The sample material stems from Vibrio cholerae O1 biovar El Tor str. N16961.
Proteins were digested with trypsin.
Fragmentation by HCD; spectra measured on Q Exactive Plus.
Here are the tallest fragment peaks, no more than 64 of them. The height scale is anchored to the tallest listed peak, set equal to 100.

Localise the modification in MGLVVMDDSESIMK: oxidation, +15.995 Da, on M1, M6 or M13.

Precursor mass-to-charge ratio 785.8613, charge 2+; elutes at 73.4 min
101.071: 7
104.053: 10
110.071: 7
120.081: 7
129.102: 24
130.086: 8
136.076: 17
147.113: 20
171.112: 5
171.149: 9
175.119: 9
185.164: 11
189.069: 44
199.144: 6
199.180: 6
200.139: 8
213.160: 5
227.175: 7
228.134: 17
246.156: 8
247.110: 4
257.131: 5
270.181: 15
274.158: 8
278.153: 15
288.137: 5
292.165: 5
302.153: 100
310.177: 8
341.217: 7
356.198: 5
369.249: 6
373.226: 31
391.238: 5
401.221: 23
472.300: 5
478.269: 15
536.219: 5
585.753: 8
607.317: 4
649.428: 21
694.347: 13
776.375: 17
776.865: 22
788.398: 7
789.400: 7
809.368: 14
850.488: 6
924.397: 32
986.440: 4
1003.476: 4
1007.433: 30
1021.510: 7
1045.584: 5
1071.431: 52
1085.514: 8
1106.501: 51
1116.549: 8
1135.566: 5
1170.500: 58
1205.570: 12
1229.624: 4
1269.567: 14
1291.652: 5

The site is M6: MGLVVM(+15.99)DDSESIMK. For b3 at 302.153, y9 at 1071.431 and y10 at 1170.500, M6 gives a match and placement on M1 gives none. Modification at M6 explains y2 at 278.153, y4 at 478.269 and y8 at 924.397; modification at M13 does not.

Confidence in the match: high, 99%
Fragment annotation:
m/z 302.153: b3
m/z 1170.500: y10
m/z 1071.431: y9
m/z 1106.501: y10-64
m/z 189.069: b2
m/z 924.397: y8
m/z 373.226: y3-18
m/z 1007.433: y9-64
m/z 129.102: y1-18
m/z 401.221: b4
m/z 147.113: y1
m/z 270.181: int. GLV
m/z 478.269: y4
m/z 278.153: y2
m/z 809.368: y7
m/z 1269.567: y11
m/z 694.347: y6
m/z 1205.570: y11-64
m/z 185.164: int. LV-28
m/z 104.053: immonium M
m/z 171.149: int. VV-28
m/z 274.158: a3
m/z 130.086: y1-17
m/z 585.753: y10^2
m/z 369.249: int. GLVV
m/z 199.144: int. VV
m/z 171.112: int. GL
m/z 391.238: y3
m/z 213.160: int. LV
m/z 536.219: y9^2
m/z 607.317: y5
m/z 247.110: int. VM(+15.99)